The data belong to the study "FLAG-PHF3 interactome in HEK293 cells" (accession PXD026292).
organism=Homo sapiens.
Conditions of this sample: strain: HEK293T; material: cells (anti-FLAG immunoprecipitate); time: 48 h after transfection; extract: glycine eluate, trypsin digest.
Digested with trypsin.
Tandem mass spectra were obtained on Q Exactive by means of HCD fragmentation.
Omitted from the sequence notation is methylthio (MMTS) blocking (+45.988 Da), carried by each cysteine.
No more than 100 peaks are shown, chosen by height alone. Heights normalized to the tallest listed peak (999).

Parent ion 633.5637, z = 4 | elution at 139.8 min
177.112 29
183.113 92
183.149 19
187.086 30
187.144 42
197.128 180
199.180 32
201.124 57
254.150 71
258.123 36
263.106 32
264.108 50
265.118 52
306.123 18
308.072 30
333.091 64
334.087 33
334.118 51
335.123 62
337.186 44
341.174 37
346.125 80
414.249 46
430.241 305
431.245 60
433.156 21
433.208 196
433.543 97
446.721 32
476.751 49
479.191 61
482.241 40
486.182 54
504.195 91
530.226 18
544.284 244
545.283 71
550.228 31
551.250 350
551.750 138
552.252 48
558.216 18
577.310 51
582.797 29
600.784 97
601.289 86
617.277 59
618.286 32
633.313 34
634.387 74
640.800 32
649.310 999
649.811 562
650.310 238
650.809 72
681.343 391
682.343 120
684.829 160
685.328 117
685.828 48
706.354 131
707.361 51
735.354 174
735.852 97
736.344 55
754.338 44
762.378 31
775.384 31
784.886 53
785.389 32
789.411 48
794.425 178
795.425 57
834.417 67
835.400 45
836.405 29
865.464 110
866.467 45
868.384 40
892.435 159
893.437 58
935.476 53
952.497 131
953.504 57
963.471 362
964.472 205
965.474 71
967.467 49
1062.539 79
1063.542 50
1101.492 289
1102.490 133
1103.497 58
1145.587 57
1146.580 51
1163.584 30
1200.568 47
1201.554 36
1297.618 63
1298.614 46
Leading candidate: KVWYEWAVTAPVCSAIHNPTGR
Estimated probability: 99%
Mods: only the fixed ones | Molecular formula: C115H171N31O30S2 | Matched intensity: 86% | Bonds covered: 16 of 21 | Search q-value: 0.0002 | Protein: Protein arginine N-methyltransferase 5 (PRMT5, O14744) | Species: Homo sapiens | Residues whose order the peaks leave open: K1-W3, P19-R22
Annotation:
m/z 649.310: y12++
m/z 649.811: y12++ M+1
m/z 681.343: y6
m/z 963.471: b7
m/z 551.250: y10++
m/z 430.241: y4
m/z 1101.492: y10
m/z 544.284: y5
m/z 650.310: y12++ M+2
m/z 964.472: b7 M+1
m/z 433.208: y12+++
m/z 197.128: int. PV
m/z 794.425: y7
m/z 735.354: y14++
m/z 684.829: y13++
m/z 892.435: b6
m/z 551.750: y10++ M+1
m/z 1102.490: y10 M+1
m/z 706.354: b5
m/z 952.497: y9
m/z 682.343: y6 M+1
m/z 685.328: y13++ M+1
m/z 865.464: y8
m/z 433.543: y12+++ M+1
m/z 600.784: y11++
m/z 735.852: y14++ M+1
m/z 183.113: int. VT-H2O
m/z 504.195: int. PVCSA
m/z 601.289: y11++ M+1
m/z 346.125: int. PVC
m/z 1062.539: b8
m/z 650.809: y12++ M+3
m/z 965.474: b7 M+2
m/z 545.283: y5 M+1
m/z 1297.618: y12
m/z 479.191: int. WYE
m/z 431.245: y4 M+1
m/z 617.277: int. PVCSAI
m/z 1103.497: y10 M+2
m/z 893.437: b6 M+1
m/z 795.425: y7 M+1
m/z 201.124: int. VT
m/z 1145.587: b9-H2O
m/z 953.504: y9 M+1
m/z 784.886: y15++
m/z 935.476: y9-NH3
m/z 707.361: b5 M+1
m/z 577.310: b4
m/z 1063.542: b8 M+1
m/z 476.751: y9++
m/z 552.252: y10++ M+2
m/z 685.828: y13++ M+2
m/z 1200.568: y11
m/z 1298.614: y12 M+1
m/z 414.249: b3
m/z 866.467: y8 M+1
m/z 482.241: b7++
m/z 341.174: y6++
m/z 258.123: int. WA
m/z 785.389: y15++ M+1
m/z 640.800: y12-NH3++
m/z 446.721: b6++
m/z 618.286: int. PVCSAI M+1
m/z 550.228: int. YEWA
m/z 1163.584: b9
m/z 308.072: int. CSA
m/z 433.156: int. PVCS